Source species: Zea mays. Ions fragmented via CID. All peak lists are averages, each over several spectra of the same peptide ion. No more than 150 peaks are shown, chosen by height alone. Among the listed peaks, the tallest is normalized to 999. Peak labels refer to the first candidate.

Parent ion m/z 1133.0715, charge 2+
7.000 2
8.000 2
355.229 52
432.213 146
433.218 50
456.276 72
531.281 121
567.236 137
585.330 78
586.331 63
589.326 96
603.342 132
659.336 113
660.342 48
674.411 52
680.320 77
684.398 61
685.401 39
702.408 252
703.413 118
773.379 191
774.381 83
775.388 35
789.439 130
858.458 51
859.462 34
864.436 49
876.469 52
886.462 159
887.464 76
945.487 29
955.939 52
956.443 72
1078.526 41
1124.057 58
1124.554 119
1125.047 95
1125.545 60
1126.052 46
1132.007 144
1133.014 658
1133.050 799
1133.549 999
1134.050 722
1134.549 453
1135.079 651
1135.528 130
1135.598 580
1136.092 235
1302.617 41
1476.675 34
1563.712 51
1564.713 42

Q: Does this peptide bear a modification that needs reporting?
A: None.

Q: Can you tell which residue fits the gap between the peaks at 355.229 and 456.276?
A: Peak-to-peak difference 101.047; matches threonine (T), residue mass 101.048.

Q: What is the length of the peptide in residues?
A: The peptide is 21 residues long.

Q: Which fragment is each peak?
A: y(3) +QER at 432.213, y(4) +V at 531.281, y(5) +Q at 659.336, y(6) +N at 773.379, y(7) +L at 886.462, y(11) at 1302.617, y(13) +SS at 1476.675, y(14) +S at 1563.712, y(17)^2 +TFV at 955.939, b(4) at 355.229, b(5) +T at 456.276, b(6) +F at 603.342, b(7) +V at 702.408, b(8) +S at 789.439, b(9) +S at 876.469, b(11) +SD at 1078.526, b(6)-H2O at 585.330, b(7)-H2O at 684.398, b(9)-H2O at 858.458, b(10)-H2O at 945.487, a(7) at 674.411, precursor-H2O^2 at 1124.057, precursor^2 at 1133.050, y(3) iso1 at 433.218, y(5) iso1 at 660.342, b(7)-H2O iso1 at 685.401, b(7) iso1 at 703.413, y(6) iso1 at 774.381, y(6) iso2 at 775.388, b(9)-H2O iso1 at 859.462, y(7) iso1 at 887.464, y(17)^2 iso1 at 956.443, precursor-H2O^2 iso1 at 1124.554, precursor-H2O^2 iso2 at 1125.047, precursor-H2O^2 iso3 at 1125.545, precursor^2 iso1 at 1133.549, precursor^2 iso2 at 1134.050, precursor^2 iso3 at 1134.549, y(14) iso1 at 1564.713

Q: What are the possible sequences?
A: GLAITFVSSSDSDVLNQVQER (confidence 0.99)

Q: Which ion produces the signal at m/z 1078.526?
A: m/z 1078.526 is labelled b(11), which refers to the first 11 residues (GLAITFVSSSD), charge 1+.

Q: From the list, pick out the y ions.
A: y3, y4, y5, y6, y7, y11, y13, y14 and y17.

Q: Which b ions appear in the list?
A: b4, b5, b6, b7, b8, b9 and b11.